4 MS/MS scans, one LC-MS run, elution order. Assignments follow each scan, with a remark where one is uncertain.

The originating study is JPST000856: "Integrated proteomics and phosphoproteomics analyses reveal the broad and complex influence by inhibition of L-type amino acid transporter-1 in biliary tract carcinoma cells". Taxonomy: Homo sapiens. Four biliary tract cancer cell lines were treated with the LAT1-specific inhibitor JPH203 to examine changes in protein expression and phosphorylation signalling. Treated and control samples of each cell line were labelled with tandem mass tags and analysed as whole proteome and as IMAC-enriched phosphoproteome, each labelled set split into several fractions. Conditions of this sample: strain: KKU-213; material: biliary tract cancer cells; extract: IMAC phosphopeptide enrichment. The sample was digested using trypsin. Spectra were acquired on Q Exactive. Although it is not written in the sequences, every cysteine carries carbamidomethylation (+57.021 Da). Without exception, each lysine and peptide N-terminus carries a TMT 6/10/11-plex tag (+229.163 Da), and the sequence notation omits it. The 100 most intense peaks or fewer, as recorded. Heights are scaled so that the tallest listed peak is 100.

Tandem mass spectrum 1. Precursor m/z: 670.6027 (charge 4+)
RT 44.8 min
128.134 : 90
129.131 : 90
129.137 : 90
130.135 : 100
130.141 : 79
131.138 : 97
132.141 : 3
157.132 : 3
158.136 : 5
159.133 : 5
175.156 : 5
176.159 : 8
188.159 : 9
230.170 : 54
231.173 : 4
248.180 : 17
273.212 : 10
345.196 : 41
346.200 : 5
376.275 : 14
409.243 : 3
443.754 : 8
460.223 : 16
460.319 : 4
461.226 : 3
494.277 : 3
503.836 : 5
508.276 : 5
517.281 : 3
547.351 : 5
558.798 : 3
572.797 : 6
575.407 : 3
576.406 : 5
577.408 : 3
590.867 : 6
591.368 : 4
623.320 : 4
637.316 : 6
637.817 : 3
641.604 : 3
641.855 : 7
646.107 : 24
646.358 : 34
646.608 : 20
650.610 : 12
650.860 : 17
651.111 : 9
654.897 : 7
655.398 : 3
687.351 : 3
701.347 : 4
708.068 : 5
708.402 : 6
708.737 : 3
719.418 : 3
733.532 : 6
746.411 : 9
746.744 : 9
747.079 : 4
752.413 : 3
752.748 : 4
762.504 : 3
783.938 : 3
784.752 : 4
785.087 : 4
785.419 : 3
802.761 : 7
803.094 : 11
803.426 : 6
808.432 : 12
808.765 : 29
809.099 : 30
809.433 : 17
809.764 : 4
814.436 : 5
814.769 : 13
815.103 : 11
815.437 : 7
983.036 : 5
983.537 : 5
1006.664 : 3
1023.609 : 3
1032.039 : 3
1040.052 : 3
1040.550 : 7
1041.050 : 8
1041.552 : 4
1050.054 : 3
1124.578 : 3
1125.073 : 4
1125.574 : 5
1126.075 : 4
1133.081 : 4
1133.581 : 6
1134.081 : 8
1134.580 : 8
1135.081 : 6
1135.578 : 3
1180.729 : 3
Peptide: no peptide assigned
Measured neutral mass: 2678.382 Da

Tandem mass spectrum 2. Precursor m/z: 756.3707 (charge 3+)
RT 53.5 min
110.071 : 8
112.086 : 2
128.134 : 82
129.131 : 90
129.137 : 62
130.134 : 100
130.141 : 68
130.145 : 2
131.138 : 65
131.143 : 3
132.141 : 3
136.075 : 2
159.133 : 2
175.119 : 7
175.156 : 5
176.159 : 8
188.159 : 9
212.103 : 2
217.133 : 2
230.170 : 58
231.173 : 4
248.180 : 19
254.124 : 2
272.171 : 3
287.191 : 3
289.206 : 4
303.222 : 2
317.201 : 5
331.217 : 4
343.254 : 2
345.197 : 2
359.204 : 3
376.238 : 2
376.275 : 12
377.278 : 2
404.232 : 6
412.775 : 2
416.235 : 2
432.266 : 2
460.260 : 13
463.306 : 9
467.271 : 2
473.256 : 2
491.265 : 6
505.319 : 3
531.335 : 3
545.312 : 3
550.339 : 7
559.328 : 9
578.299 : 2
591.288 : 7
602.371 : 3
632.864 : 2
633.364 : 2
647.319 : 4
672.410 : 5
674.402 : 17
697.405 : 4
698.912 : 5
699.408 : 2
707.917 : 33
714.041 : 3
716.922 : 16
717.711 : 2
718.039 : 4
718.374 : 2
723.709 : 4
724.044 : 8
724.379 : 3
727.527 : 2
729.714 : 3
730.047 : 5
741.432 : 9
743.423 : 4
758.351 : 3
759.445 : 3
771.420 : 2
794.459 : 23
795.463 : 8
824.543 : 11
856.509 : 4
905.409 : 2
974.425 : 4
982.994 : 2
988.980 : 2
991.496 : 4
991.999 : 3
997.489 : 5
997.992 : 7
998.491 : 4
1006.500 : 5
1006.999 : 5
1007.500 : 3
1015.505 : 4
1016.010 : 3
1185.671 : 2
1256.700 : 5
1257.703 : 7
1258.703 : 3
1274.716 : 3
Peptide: unknown
Measured neutral mass: 2266.090 Da

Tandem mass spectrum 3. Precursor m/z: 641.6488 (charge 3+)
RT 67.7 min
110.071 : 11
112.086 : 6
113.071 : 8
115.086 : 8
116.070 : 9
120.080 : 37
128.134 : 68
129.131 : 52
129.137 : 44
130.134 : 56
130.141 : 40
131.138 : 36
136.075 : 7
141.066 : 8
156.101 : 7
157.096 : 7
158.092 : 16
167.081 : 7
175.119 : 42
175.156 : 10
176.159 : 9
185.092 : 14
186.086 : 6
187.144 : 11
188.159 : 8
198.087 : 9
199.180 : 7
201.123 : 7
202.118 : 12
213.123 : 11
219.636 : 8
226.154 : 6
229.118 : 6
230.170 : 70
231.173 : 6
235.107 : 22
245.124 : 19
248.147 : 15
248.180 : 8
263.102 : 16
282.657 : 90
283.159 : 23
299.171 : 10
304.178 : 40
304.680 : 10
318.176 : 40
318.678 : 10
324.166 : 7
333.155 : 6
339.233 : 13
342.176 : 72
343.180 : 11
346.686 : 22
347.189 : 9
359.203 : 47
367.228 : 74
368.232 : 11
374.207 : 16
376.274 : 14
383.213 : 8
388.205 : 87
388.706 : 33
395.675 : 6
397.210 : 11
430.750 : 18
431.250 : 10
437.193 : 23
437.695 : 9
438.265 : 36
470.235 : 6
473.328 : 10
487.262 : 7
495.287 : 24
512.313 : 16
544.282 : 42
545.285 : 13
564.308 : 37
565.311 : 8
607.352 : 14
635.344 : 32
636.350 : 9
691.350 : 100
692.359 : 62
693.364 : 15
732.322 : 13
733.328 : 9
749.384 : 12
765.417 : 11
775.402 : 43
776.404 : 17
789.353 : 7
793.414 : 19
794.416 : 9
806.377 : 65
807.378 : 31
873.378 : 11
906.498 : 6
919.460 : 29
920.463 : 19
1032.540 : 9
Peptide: unidentified
Measured neutral mass: 1921.925 Da

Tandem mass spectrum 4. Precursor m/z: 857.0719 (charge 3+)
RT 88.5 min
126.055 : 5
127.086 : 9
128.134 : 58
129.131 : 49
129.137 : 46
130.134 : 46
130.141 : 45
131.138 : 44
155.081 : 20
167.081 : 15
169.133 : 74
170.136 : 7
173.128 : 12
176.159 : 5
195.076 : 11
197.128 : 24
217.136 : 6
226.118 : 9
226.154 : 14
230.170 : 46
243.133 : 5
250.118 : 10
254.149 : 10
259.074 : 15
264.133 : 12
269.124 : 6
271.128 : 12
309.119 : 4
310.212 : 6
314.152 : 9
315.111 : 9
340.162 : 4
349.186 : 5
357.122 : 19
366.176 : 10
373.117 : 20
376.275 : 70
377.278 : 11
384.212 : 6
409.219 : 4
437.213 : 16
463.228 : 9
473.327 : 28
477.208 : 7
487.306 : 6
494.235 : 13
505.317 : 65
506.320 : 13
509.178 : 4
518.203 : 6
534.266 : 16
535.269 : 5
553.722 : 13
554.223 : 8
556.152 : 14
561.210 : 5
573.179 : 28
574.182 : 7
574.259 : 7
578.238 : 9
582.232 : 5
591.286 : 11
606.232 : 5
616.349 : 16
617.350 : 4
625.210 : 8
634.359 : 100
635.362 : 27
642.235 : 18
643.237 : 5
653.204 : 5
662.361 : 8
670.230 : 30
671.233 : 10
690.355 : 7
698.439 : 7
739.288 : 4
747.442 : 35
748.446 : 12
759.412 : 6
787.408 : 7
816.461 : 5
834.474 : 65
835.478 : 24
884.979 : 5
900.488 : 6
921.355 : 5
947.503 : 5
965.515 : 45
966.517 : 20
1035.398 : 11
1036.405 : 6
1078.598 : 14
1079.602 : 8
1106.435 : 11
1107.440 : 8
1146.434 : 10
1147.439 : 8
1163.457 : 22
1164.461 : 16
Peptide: no reliable match
Measured neutral mass: 2568.194 Da